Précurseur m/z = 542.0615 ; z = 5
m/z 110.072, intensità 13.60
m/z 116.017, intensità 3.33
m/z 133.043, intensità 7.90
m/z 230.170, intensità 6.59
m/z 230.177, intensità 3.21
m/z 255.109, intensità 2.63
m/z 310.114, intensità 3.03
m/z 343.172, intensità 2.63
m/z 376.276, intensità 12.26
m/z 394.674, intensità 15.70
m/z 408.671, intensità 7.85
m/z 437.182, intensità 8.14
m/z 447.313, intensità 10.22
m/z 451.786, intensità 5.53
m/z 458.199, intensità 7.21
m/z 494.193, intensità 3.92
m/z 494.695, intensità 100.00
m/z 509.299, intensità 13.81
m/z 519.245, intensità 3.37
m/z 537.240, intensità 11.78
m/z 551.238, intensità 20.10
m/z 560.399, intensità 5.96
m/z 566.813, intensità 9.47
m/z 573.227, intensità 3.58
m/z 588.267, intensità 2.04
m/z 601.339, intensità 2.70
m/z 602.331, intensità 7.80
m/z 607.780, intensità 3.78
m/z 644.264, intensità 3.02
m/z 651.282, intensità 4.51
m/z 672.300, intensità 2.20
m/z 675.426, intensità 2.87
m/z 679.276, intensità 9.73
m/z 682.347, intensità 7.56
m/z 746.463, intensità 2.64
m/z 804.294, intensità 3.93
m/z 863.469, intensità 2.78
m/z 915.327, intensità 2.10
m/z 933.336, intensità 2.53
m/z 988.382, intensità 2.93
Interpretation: [TMT6plex]-EC[Carbamidomethyl]C[Carbamidomethyl]HGDLLEC[Carbamidomethyl]ADDRADLAK[TMT6plex], near certain, 99%
PTMs: a TMT 6/10/11-plex tag on the N-terminus, carbamidomethylation on C2, carbamidomethylation on C3, carbamidomethylation on C10 and a TMT 6/10/11-plex tag on K19
Formula: C104[13C]8H182N30[15N]2O39S3
Calculated mass: 2705.2613 Da
Share of listed intensity explained: 82%
Backbone bonds with an ion: 17 of 18
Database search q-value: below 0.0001
Residues whose order the peaks leave open: E1-C2
Peak labels: [(110.07, "H immonium"), (133.04, "C(cam) immonium"), (230.17, "cleaved tag"), (310.11, "HGD internal"), (343.17, "DRA internal"), (376.28, "y1"), (408.67, "b4++"), (437.18, "b5++"), (447.31, "y2"), (451.79, "y6++"), (458.20, "ADDR internal"), (494.70, "b6++"), (509.30, "y7++"), (519.25, "b2"), (551.24, "b7++"), (560.40, "y3"), (566.81, "y8++"), (602.33, "y9++"), (607.78, "b8++"), (651.28, "a3"), (672.30, "b9++"), (675.43, "y4"), (679.28, "b3"), (682.35, "y10++"), (746.46, "y5"), (988.38, "b6")]

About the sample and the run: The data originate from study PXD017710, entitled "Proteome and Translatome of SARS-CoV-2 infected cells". Source species: Homo sapiens. Protease for the digest: trypsin. Instrument used: Q Exactive HF. Fragmentation used: HCD.